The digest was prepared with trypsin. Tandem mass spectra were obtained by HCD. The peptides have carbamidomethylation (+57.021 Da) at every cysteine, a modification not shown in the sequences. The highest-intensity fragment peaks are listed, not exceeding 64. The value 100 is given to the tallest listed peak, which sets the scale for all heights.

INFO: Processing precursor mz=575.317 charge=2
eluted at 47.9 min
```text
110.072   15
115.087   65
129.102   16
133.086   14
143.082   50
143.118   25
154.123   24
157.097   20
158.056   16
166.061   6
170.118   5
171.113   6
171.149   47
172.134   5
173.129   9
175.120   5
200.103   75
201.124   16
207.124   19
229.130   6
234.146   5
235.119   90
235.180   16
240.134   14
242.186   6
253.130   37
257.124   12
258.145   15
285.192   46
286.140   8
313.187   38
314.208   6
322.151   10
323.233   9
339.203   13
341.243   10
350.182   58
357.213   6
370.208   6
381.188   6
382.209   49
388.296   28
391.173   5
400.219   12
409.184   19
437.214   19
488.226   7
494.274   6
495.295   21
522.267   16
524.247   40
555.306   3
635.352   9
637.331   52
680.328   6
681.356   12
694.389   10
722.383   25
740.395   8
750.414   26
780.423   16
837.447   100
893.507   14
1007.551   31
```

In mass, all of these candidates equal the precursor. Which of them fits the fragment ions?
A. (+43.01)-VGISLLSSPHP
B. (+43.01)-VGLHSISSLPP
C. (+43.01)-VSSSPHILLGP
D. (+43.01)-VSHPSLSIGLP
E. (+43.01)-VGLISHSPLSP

A, that is, (+43.01)-VGISLLSSPHP.

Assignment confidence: 0.90
Assignments: 837.447: y8, 235.119: y2-H2O, 200.103: b2, 115.087: a1, 350.182: y3, 637.331: y6, 143.082: b1, 382.209: b4-H2O, 285.192: a3, 524.247: y5, 313.187: b3, 253.130: y2, 1007.551: y10, 750.414: y7, 143.118: internal-GI-CO, 495.295: b5-H2O, 437.214: y4, 409.184: internal-SSPH, 201.124: internal-IS, 110.072: imm(H), 258.145: internal-GIS, 240.134: internal-GIS-H2O, 400.219: b4, 322.151: internal-SPH, 173.129: internal-IS-CO, 171.113: internal-GI, 314.208: internal-ISL